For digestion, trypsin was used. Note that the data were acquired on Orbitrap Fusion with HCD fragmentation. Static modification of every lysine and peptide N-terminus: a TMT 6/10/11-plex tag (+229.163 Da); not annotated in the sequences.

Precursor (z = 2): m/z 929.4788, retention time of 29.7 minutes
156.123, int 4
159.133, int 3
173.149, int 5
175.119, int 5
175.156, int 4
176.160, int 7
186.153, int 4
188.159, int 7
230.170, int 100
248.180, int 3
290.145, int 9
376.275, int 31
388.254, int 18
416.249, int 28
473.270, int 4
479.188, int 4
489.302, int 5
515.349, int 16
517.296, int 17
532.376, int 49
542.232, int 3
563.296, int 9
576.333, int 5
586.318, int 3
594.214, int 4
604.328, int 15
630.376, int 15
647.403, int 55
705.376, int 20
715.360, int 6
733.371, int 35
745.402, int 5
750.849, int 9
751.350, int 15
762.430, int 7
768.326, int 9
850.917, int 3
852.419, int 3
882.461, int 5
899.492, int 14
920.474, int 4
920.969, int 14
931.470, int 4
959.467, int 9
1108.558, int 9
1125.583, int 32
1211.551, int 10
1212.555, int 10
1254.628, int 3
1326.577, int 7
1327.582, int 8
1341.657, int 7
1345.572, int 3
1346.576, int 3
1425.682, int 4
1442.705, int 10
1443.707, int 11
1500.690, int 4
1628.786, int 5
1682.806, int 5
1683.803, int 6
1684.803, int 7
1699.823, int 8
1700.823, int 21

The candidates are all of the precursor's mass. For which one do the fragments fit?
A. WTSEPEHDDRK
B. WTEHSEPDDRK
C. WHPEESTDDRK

Answer: A
In terms of matched b and y ions, the counts are 17 for A, 10 for B and 8 for C.

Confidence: high, 99%
Fragment assignments: 230.170 -> whole tag, 376.275 -> y1, 388.254 -> a1, 416.249 -> b1, 479.188 -> internal PEHD, 489.302 -> a2, 515.349 -> y2-NH3, 517.296 -> b2, 532.376 -> y2, 563.296 -> y7(2+), 576.333 -> a3, 586.318 -> b3-H2O, 594.214 -> internal PEHDD, 604.328 -> b3, 630.376 -> y3-NH3, 647.403 -> y3, 705.376 -> a4, 715.360 -> b4-H2O, 733.371 -> b4, 745.402 -> y4-NH3, 762.430 -> y4, 882.461 -> y5-NH3, 899.492 -> y5, 920.474 -> precursor-H2O(2+), 920.969 -> precursor-NH3(2+), 931.470 -> a6, 959.467 -> b6, 1108.558 -> y7-NH3, 1125.583 -> y7, 1211.551 -> b8, 1212.555 -> b8 isotope, 1254.628 -> y8, 1326.577 -> b9, 1327.582 -> b9 isotope, 1341.657 -> y9, 1425.682 -> y10-NH3, 1442.705 -> y10, 1443.707 -> y10 isotope